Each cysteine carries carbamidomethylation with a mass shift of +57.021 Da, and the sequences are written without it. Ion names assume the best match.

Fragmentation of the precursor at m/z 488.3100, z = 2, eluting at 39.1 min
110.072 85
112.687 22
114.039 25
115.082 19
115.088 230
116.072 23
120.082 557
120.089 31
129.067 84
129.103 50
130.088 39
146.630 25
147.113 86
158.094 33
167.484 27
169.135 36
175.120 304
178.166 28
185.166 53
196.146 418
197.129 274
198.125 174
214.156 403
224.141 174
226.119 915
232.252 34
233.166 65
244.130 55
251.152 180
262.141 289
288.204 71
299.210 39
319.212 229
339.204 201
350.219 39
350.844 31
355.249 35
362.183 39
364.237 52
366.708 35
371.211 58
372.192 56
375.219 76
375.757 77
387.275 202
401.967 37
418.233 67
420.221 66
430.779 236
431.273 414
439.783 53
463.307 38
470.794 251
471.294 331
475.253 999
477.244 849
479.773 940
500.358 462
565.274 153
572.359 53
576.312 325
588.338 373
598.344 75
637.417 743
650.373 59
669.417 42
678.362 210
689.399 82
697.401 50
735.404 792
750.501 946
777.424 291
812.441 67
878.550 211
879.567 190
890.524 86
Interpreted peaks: 750.501 [y6] | 226.119 [b2] | 637.417 [y5] | 500.358 [y4] | 431.273 [y7-NH3^2] | 175.120 [y1] | 319.212 [y5^2] | 387.275 [y3] | 339.204 [b3] | 198.125 [a2] | 110.072 [immonium H] | 375.757 [y6^2] | 288.204 [y2] | 439.783 [y7^2] | 364.237 [internal LHL] | 350.219 [internal HLV] | 463.307 [internal LHLV] | 158.094 [y1-NH3]
Candidates, best first: {"PQLHLVIR": "firm, 99%"}
PTMs: none; Formula: C45H78N14O10; Calculated mass: 974.6025 Da; Share of listed intensity explained: 33%; Source protein: PDZ domain-containing protein MAGIX (MAGIX, Q9H6Y5); Residues: 199-206

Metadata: Sampled organism(s): Homo sapiens. Acquired with HCD fragmentation.